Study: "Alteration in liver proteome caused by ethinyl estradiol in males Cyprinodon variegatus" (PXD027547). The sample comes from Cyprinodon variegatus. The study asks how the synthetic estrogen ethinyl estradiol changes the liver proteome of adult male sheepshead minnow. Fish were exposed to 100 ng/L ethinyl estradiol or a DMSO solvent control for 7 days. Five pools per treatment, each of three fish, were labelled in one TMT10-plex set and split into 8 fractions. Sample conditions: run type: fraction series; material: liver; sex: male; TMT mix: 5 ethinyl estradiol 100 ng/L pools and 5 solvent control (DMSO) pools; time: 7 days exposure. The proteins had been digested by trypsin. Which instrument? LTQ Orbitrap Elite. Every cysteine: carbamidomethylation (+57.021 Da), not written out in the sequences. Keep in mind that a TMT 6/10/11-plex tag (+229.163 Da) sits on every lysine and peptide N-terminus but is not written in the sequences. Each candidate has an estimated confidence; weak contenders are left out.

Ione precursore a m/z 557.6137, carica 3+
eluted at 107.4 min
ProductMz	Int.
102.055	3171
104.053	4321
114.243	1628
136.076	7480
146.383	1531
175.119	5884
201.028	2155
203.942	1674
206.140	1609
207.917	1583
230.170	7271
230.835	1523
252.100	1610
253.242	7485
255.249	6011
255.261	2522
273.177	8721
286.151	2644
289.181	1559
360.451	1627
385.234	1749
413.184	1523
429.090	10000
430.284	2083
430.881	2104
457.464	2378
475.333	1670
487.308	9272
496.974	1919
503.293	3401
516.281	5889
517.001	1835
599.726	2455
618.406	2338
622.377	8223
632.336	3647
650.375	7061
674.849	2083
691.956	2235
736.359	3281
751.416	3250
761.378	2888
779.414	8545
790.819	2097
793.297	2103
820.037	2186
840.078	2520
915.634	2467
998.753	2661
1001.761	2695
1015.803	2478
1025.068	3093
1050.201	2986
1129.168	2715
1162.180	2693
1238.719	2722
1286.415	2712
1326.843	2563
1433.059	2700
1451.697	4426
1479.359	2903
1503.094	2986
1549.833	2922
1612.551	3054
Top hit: LSGYEMEESIQR
Estimated confidence: firm, 99%
Mods: only the fixed ones; Molecular formula: C68[13C]4H116N17[15N]O25S; Monoisotopic mass: 1669.8184 Da; Bonds covered: 8 of 11; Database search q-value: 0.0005
Interpreted peaks: 175.119 y(1), 503.293 y(4), 632.336 y(5), 761.378 y(6), 430.284 b(2), 487.308 b(3), 650.375 b(4), 779.414 b(5), 286.151 y(2)-17, 622.377 a(4), 751.416 a(5), 102.055 Imm-E, 104.053 Imm-M, 136.076 Imm-Y, 230.170 whole tag